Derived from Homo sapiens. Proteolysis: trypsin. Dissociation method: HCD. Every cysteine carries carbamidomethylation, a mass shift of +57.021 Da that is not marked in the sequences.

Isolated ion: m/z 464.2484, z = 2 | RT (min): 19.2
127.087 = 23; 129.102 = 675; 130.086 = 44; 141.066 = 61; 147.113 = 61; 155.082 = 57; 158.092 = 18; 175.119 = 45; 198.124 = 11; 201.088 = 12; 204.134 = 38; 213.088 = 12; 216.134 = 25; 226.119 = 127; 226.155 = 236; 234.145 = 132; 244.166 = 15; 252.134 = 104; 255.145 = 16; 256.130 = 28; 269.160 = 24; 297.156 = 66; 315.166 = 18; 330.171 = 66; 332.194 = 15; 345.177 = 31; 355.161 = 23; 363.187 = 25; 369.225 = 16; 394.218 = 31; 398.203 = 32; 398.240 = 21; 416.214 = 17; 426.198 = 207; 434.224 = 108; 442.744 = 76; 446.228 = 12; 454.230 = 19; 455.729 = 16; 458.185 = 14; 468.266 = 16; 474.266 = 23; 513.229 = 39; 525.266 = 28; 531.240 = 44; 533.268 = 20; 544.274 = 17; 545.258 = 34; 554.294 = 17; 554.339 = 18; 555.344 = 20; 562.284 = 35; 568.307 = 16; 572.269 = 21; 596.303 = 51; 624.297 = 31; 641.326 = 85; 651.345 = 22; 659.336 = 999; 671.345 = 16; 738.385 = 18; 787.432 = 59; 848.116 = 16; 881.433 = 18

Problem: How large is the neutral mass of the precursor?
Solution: 926.482 Da, which is the difference m/z − 1.00728 multiplied by 2.

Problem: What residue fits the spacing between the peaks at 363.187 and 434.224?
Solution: Difference 71.037, in line with alanine (A) (residue mass 71.037).

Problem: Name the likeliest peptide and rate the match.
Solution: (+43.01)-PKPQAESK
Probability correct: 99%

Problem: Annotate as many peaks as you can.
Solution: 147.11 is y1; 234.15 is y2; 363.19 is y3; 434.22 is y4; 562.28 is y5; 659.34 is y6; 330.17 is y6^2; 787.43 is y7; 394.22 is y7^2; 141.07 is b1; 269.16 is b2; 129.10 is y1-18; 130.09 is y1-17; 216.13 is y2-18; 345.18 is y3-18; 416.21 is y4-18; 544.27 is y5-18; 545.26 is y5-17; 641.33 is y6-18; 252.13 is b2-17; 198.12 is int(PQ-28); 201.09 is int(AE); 226.12 is int(PQ); 226.16 is int(KP); 297.16 is int(PQA); 426.20 is int(PQAE); 513.23 is int(PQAES)

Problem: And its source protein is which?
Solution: Pleiotrophin (PTN, P21246), residues 147 to 154.